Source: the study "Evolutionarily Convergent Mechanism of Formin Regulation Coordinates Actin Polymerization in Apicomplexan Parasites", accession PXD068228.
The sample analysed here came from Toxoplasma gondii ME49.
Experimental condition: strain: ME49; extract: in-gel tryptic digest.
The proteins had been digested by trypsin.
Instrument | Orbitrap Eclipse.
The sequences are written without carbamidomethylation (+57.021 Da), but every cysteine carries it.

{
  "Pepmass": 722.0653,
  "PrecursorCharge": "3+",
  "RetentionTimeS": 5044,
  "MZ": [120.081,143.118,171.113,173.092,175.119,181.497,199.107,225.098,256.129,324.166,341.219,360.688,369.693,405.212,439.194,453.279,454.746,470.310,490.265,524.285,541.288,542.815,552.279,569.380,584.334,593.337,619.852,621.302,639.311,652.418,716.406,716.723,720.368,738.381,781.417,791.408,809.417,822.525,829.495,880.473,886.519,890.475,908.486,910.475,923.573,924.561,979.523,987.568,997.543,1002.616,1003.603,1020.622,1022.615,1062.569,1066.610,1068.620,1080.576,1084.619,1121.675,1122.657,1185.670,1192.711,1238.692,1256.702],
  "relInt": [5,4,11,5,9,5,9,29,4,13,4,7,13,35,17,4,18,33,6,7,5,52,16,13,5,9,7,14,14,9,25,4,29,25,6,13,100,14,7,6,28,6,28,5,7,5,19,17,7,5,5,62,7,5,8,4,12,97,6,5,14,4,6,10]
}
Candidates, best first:
* SHVDISVAVATPTGLM[+15.9949]VPVVR 99%
Matched intensity: 93%
Bonds covered: 17 of 20
Protein match: dihydrolipoyllysine-residue succinyltransferase (TGME49_219550, A0A125YJF1)
Location: 330-350
Ion assignments:
- y1, 175.119
- y4, 470.310
- y5, 569.380
- y6, 716.406
- y7, 829.495
- y8, 886.519
- y9, 987.568
- y10, 1084.619
- y10++, 542.815
- y11, 1185.670
- y11++, 593.337
- y12, 1256.702
- b2, 225.098
- b3, 324.166
- b4, 439.194
- b5, 552.279
- b6, 639.311
- b7, 738.381
- b7++, 369.693
- b8, 809.417
- b8++, 405.212
- b9, 908.486
- b9++, 454.746
- b10, 979.523
- b10++, 490.265
- b11, 1080.576
- y4-NH3, 453.279
- y6-CH4SO, 652.418
- y8-CH4SO, 822.525
- y9-CH4SO, 923.573
- y10-CH4SO, 1020.622
- y10-H2O, 1066.610
- y11-CH4SO, 1121.675
- y11-H2O++, 584.334
- y12-CH4SO, 1192.711
- y12-H2O, 1238.692
- y12-H2O++, 619.852
- b6-H2O, 621.302
- b7-H2O, 720.368
- b7-H2O++, 360.688
- b8-H2O, 791.408
- b9-H2O, 890.475
- b11-H2O, 1062.569
- a5, 524.285
- a8, 781.417
- int. VA-CO, 143.118
- int. VA, 171.113
- int. AT, 173.092
- int. TP, 199.107
- int. PTG, 256.129
- int. VAVA, 341.219